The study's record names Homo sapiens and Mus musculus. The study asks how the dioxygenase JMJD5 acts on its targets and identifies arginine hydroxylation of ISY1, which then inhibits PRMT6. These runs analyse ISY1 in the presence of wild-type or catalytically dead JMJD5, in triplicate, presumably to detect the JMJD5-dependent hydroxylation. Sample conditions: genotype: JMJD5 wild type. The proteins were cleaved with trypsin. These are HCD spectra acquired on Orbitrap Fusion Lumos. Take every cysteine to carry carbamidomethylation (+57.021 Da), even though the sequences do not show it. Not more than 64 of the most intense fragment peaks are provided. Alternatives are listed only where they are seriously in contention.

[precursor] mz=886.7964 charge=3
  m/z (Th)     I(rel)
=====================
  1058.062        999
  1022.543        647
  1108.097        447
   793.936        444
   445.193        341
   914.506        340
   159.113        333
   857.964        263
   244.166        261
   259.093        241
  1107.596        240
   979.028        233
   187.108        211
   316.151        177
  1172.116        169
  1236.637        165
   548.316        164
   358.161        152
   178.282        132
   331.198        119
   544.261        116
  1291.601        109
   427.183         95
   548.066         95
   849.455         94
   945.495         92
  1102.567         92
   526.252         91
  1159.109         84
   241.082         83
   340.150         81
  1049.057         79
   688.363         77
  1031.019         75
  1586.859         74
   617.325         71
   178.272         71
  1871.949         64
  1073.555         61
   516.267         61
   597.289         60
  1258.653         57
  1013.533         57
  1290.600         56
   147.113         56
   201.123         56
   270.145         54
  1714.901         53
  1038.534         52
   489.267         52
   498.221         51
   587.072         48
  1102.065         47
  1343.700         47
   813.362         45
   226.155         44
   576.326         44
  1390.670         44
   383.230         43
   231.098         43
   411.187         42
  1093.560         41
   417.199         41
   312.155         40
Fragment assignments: 147.113 y1; 244.166 y2; 331.198 y3; 489.267 y5; 617.325 y7; 688.363 y8; 945.495 y11; 1073.555 y13; 1586.859 y17; 793.936 y17(2+); 857.964 y18(2+); 914.506 y19(2+); 979.028 y20(2+); 1022.543 y21(2+); 1058.062 y22(2+); 1107.596 y23(2+); 1172.116 y24(2+); 1236.637 y25(2+); 187.108 b2; 316.151 b3; 445.193 b4; 544.261 b5; 226.155 y2-18; 849.455 y18-17(2+); 1013.533 y21-18(2+); 1049.057 y22-18(2+); 427.183 b4-18; 526.252 b5-18; 597.289 b6-18; 813.362 b8-18; 159.113 a2; 417.199 a4; 516.267 a5; 201.123 SI internal; 231.098 EE-28 internal; 241.082 EE-18 internal; 259.093 EE internal; 340.150 VEE-18 internal; 358.161 VEE internal; 1108.097 y23(2+) 13C
Sequence: SVEEVASEIQPFLRGAGSIAGASASPK (confidence 0.99)
Modifications: none; Monoisotopic mass: 2657.3661 Da; Precursor mass error: +0.5 ppm; Matched intensity: 82%; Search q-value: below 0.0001; Protein: Desmoplakin (DSP, P15924); Residues: 2000-2026; Residues the ladder does not order: S1-V2, P11-R14, G15-A16, G17-I19, G21-A22, S23-A24